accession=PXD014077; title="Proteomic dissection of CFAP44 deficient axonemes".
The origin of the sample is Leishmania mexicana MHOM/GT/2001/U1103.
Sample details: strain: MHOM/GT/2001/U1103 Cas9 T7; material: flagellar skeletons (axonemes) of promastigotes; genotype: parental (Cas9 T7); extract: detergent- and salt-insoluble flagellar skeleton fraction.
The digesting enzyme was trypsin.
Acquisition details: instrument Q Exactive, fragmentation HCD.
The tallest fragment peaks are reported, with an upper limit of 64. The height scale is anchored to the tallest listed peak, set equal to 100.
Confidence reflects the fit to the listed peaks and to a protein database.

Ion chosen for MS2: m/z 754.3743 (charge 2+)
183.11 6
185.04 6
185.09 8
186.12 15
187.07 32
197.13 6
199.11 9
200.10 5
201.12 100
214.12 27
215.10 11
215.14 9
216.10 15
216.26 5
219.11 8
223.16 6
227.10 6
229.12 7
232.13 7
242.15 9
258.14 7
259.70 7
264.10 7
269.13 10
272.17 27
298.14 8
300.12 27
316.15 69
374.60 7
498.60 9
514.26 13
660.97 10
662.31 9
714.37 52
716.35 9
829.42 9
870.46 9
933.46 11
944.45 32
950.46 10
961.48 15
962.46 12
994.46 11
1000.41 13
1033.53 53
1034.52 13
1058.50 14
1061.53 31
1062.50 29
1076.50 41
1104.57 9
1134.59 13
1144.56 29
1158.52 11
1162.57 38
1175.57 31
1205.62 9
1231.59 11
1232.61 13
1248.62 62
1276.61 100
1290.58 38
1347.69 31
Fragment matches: 232.13 [y2], 950.46 [y8], 201.12 [b2], 316.15 [b3], 714.37 [b6], 1061.53 [b9], 1162.57 [b10], 1276.61 [b11], 214.12 [y2-H2O], 215.10 [y2-NH3], 1062.50 [y9-NH3], 1175.57 [y10-NH3], 1290.58 [y11-NH3], 183.11 [b2-H2O], 298.14 [b3-H2O], 1144.56 [b10-H2O], 1033.53 [a9], 1248.62 [a11], 185.09 [internal PS], 216.10 [internal TN], 229.12 [internal LD], 514.26 [internal DIER], 662.31 [internal PSYTNV]
Best hit: SLDIERPSYTNVN, probability 0.99
Modifications: none
Molecular formula: C64H102N18O24
Precursor error: +1.7 ppm
Explained intensity: 60%
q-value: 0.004
Observed mass: 1506.734 Da
Termini: one end was not made by the enzyme